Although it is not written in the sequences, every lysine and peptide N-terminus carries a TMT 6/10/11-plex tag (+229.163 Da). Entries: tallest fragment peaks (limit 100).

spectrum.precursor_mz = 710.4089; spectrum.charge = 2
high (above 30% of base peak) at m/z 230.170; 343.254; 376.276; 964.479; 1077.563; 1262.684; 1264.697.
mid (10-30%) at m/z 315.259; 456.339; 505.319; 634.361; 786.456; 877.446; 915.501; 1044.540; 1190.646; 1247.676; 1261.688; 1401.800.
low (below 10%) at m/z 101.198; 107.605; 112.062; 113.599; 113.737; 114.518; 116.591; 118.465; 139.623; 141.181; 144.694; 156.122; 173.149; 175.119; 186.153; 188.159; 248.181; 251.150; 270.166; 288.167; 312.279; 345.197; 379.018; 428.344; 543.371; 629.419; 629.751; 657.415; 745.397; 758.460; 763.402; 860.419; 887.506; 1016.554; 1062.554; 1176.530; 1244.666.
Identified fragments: 376.276 (y1 +K), 505.319 (y2 +E), 634.361 (y3 +E), 763.402 (y4 +E), 877.446 (y5 +N), 964.479 (y6 +S), 1077.563 (y7 +L), 343.254 (b1 +L), 456.339 (b2 +L), 543.371 (b3 +S), 657.415 (b4 +N), 786.456 (b5 +E), 915.501 (b6 +E), 1044.540 (b7 +E), 745.397 (y4-H2O), 860.419 (y5-NH3), 315.259 (a1), 428.344 (a2), 629.419 (a4), 758.460 (a5), 887.506 (a6), 230.170 (cleaved tag)
Assignment: LLSNEEEK - near certain, 99%
PTMs: only the fixed ones; Theoretical neutral mass: 1418.8023 Da; Error: +0.7 ppm; Intensity explained: 69%; Order taken from the database: none

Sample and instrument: Sampled organism(s): Canis lupus familiaris. Sample details: strain: MDCK-II. Digestion was done with trypsin. The instrument in this experiment was Orbitrap Fusion Lumos.